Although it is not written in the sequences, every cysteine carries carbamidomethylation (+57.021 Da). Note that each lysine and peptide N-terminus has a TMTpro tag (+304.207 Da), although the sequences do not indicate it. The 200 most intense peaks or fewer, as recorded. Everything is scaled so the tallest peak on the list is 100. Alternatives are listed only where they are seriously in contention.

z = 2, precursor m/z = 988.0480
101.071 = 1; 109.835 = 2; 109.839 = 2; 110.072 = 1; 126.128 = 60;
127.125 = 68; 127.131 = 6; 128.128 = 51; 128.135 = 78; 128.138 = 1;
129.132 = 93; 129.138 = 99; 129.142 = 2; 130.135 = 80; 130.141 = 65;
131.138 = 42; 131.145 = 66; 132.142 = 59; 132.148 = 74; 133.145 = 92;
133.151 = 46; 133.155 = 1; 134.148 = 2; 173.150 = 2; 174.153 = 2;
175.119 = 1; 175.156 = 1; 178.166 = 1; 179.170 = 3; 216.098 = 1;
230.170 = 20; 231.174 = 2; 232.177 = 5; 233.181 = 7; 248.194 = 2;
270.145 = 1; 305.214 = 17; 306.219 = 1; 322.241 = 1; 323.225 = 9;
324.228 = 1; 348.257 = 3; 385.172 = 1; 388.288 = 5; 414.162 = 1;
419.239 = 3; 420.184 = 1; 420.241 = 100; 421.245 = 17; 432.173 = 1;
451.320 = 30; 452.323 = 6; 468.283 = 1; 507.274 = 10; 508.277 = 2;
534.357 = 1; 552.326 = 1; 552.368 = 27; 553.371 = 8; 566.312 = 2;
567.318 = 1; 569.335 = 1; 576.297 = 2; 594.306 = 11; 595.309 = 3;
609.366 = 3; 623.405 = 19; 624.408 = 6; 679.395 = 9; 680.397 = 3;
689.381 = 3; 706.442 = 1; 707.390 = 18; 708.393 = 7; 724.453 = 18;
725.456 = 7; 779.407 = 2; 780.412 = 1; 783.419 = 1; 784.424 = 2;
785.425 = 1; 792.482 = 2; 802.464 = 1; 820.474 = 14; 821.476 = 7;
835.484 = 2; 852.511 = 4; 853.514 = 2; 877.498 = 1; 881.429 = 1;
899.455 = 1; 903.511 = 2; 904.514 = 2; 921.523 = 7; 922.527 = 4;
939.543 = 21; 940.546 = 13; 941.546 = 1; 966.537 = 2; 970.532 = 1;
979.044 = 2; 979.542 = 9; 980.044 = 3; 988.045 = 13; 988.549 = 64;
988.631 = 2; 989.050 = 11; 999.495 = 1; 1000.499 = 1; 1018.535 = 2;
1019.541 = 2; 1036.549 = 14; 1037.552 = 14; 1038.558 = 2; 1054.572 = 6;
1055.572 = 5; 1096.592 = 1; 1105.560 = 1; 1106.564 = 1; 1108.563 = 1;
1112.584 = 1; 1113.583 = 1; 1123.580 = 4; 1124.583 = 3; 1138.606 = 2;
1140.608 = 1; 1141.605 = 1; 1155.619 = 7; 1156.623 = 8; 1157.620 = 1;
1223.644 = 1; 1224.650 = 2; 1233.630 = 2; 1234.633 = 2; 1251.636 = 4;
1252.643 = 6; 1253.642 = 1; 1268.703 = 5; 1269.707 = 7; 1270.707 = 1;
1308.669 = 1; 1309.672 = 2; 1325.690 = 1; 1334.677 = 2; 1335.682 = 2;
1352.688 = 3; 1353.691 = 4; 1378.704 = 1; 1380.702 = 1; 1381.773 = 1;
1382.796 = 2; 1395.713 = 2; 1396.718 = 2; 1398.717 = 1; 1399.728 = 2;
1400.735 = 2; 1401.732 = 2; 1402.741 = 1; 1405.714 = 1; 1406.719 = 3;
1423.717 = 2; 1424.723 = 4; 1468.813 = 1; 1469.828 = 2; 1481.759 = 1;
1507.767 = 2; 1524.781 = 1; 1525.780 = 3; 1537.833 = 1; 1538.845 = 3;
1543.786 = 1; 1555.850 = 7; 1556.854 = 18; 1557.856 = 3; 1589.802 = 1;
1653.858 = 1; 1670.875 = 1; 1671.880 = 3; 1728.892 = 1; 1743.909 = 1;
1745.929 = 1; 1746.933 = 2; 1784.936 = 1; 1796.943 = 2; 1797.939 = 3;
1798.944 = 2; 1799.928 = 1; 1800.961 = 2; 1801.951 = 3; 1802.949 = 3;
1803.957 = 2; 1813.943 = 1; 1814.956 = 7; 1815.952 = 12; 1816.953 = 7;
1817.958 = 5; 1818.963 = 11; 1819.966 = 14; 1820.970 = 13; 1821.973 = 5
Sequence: DSSILTDSQTATK
ID confidence: weak
Lower-ranked matches: DSSLLTDSQTATK, weak
Precursor neutral mass: 1974.081 Da
Assignments for the first candidate:
420.24 → b1
129.14 → reporter
129.13 → reporter
133.15 → reporter
130.14 → reporter
128.14 → reporter
132.15 → reporter
127.13 → reporter
131.15 → reporter
130.14 → reporter
126.13 → reporter
132.14 → reporter
128.13 → reporter
133.15 → reporter
131.14 → reporter
451.32 → y1
552.37 → y2
939.54 → y6
623.41 → y3
724.45 → y4
707.39 → b4
421.25 → b1+i
305.21 → tag ion
1037.55 → y7-NH3
1036.55 → b7
820.47 → b5
940.55 → y6+i
988.05 → parent^2
594.31 → b3
507.27 → b2
979.54 → parent-NH3^2
679.40 → a4
553.37 → y2+i
1156.62 → y8+i
1555.85 → y12
1155.62 → y8
821.48 → b5+i
725.46 → y4+i
708.39 → b4+i
921.52 → b6
1269.71 → y9+i
624.41 → y3+i
452.32 → y1+i
1252.64 → b9+i
127.13 → reporter
1054.57 → y7
1055.57 → y7+i
1268.70 → y9
922.53 → b6+i
1251.64 → b9
1424.72 → b11+i
1123.58 → b8
1353.69 → b10+i
852.51 → y5
1124.58 → b8+i
689.38 → b4-H2O
595.31 → b3+i
1352.69 → b10
680.40 → a4+i
980.04 → parent-NH3^2+i
904.51 → b6-H2O+i
566.31 → a3
1423.72 → b11
1234.63 → b9-H2O+i
903.51 → b6-H2O
1335.68 → b10-H2O+i
853.51 → y5+i
835.48 → y5-NH3
1334.68 → b10-H2O
508.28 → b2+i
1233.63 → b9-H2O
1019.54 → b7-H2O+i
129.14 → reporter
1018.54 → b7-H2O
576.30 → b3-H2O
1469.83 → y11+i
792.48 → a5
134.15 → reporter
1038.56 → y7-NH3+i
979.04 → parent-H2O^2
1224.65 → a9+i
306.22 → tag ion+i
1524.78 → b12
1223.64 → a9
1106.56 → b8-H2O+i
941.55 → y6+2i
1468.81 → y11
1405.71 → b11-H2O
1105.56 → b8-H2O
128.14 → reporter
133.16 → reporter
706.44 → y4-H2O
802.46 → b5-H2O
534.36 → y2-H2O
1157.62 → y8+2i
1537.83 → y12-H2O
1253.64 → b9+2i
216.10 → int(SQ)
432.17 → int(TDSQ)
1270.71 → y9+2i
567.32 → a3+i
101.07 → immonium Q

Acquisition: Sample conditions: organism: Homo sapiens; influenza A virus; strain: A549; material: cells; fraction: F14. Proteolysis: trypsin. The fragmentation method was HCD.